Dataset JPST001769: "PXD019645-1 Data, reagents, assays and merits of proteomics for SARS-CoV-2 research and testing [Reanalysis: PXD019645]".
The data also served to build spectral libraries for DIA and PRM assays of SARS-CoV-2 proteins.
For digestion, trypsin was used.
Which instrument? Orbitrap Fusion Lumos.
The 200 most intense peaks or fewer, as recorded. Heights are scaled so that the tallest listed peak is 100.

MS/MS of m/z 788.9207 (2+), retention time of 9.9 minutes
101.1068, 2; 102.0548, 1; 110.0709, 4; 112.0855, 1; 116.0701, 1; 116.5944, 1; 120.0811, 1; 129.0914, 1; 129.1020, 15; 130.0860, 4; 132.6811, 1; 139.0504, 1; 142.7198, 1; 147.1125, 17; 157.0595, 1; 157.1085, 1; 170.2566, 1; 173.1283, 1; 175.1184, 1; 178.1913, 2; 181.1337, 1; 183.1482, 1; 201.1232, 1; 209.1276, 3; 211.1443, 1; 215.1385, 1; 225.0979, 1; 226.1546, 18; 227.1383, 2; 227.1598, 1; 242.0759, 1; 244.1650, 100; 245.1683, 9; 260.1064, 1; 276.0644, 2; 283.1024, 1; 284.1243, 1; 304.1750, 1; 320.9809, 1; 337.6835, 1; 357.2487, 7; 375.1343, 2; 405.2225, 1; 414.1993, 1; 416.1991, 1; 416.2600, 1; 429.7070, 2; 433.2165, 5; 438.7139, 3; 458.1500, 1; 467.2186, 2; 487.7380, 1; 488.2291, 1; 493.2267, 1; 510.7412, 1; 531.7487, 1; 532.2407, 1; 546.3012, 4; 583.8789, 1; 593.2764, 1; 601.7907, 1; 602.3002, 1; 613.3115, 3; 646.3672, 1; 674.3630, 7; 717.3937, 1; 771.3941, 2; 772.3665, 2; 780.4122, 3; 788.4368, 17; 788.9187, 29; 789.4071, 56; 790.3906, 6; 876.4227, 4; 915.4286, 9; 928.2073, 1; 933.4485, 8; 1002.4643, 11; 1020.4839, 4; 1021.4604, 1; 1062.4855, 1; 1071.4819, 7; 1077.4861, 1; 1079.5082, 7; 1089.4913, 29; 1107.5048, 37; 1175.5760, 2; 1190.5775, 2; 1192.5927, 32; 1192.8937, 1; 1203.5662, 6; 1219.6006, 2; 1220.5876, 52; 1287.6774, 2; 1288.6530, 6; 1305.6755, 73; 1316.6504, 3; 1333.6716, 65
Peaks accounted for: y2 = 244.1650 | a12 = 1305.6755 | b12 = 1333.6716 | b11 = 1220.5876 | b10 = 1107.5048 | a11 = 1192.5927 | prec 2+ = 788.9187 | b10-H2O = 1089.4913 | y2-H2O = 226.1546 | y1 = 147.1125 | y1-H2O = 129.1020 | b9-H2O = 1002.4643 | b8-H2O = 915.4286 | y2 M+1 = 245.1683 | b8 = 933.4485 | y3 = 357.2487 | b5 = 674.3630 | a10 = 1079.5082 | b11-NH3 = 1203.5662 | b3 = 433.2165 | b9 = 1020.4839 | b7 = 876.4227 | b4 = 546.3012 | y1-NH3 = 130.0860 | prec-NH3 2+ = 780.4122 | b7 2+ = 438.7139 | b12-NH3 = 1316.6504 | b6-NH3 = 772.3665 | y2-NH3 = 227.1383 | Imm-K = 101.1068 | b7-H2O 2+ = 429.7070 | b8 2+ = 467.2186 | LP internal = 211.1443 | b9 2+ = 510.7412 | b3-NH3 = 416.1991 | a3 = 405.2225 | a5 = 646.3672 | b2 = 304.1750 | LP-CO internal = 183.1482 | SL-CO internal = 173.1283 | y2-H2O M+1 = 227.1598 | b11-H2O 2+ = 601.7907 | SL internal = 201.1232 | Imm-F = 120.0811 | Imm-E = 102.0548 | Imm-R-NH3 = 112.0855
Assignment: RFELQDSGSSLLPK [99%]
PTMs: none; Calculated mass: 1575.8257 Da; Cleavages seen: 11 of 13; Measured neutral mass: 1575.827 Da; Stretches of unproven order: R1-F2, D6-S7